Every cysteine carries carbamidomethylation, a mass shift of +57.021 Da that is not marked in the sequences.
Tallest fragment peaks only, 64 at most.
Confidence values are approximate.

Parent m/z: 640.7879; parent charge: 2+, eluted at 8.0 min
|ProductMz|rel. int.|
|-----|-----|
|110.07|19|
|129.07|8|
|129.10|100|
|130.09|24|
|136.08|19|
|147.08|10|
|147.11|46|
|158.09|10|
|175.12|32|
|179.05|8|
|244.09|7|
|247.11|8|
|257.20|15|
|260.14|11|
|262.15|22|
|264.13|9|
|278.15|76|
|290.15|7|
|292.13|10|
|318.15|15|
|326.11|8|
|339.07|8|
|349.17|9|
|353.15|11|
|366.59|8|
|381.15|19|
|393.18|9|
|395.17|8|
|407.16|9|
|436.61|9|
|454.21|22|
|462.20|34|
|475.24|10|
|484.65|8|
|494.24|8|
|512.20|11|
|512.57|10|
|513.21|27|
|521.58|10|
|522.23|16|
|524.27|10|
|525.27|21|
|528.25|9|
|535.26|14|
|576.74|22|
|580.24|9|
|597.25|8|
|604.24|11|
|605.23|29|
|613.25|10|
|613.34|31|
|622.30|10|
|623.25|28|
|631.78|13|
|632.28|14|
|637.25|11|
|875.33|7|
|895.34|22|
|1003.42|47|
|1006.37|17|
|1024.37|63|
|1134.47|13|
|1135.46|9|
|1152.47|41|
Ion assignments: 147.11 = y1 +K, 278.15 = y2 +M, 393.18 = y3 +D, 522.23 = y4 +E, 637.25 = y5 +D, 895.34 = y7 +EE, 1024.37 = y8 +E, 1152.47 = y9 +K, 576.74 = y9^2, 257.20 = b2 +KK, 1003.42 = b8, 1134.47 = b9 +M, 129.10 = y1-H2O, 130.09 = y1-NH3, 260.14 = y2-H2O, 1006.37 = y8-H2O, 1135.46 = y9-NH3, 631.78 = precursor-H2O^2, 632.28 = precursor-NH3^2
Peptide matches:
1. KKEEEDEDMK 99%
Mods: none | Elemental formula: C51H85N13O23S | Explained intensity: 48% | Observed mass: 1279.561 Da | Residues whose order the peaks leave open: none

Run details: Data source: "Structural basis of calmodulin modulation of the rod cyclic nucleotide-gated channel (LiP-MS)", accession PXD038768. The sample comes from Bos taurus. Sample details: material: rod outer segment membranes. The digestion used trypsin. Note that the data were acquired on Orbitrap Exploris 480 with HCD fragmentation.